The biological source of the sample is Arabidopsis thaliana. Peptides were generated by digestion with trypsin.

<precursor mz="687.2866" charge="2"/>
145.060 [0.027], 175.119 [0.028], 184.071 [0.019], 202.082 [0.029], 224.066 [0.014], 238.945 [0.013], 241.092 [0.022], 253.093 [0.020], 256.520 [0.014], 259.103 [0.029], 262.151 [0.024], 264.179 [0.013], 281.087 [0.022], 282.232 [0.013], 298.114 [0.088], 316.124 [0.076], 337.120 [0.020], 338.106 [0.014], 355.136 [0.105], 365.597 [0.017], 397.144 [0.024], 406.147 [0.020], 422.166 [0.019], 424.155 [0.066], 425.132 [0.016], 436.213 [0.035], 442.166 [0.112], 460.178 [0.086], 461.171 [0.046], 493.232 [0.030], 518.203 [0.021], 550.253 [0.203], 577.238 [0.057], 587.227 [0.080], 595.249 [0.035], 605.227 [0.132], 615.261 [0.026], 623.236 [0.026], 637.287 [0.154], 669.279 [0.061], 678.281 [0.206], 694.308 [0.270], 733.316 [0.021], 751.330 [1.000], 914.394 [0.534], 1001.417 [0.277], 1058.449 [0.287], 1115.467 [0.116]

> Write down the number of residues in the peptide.
Residue count: 17.

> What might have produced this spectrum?
SGGGGGSYGGSGGSSSR, 99%

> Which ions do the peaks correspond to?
{"y1": 175.119, "y2": 262.151, "y4": 436.213, "y5": 493.232, "y6": 550.253, "y7": 637.287, "y8": 694.308, "y9": 751.330, "y10": 914.394, "y11": 1001.417, "y12": 1058.449, "y13": 1115.467, "y15++": 615.261, "b2": 145.060, "b3": 202.082, "b4": 259.103, "b5": 316.124, "b7": 460.178, "b8": 623.236, "y9-H2O": 733.316, "b3-H2O": 184.071, "b4-H2O": 241.092, "b5-H2O": 298.114, "b6-H2O": 355.136, "b7-H2O": 442.166, "b8-H2O": 605.227, "a8": 595.249, "p-H2O++": 678.281}

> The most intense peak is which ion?
It is y9 at m/z 751.330: the last 9 residues (GGSGGSSSR), charge 1+.

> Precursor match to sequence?
Expected m/z 687.2875; deviation -1.2 ppm.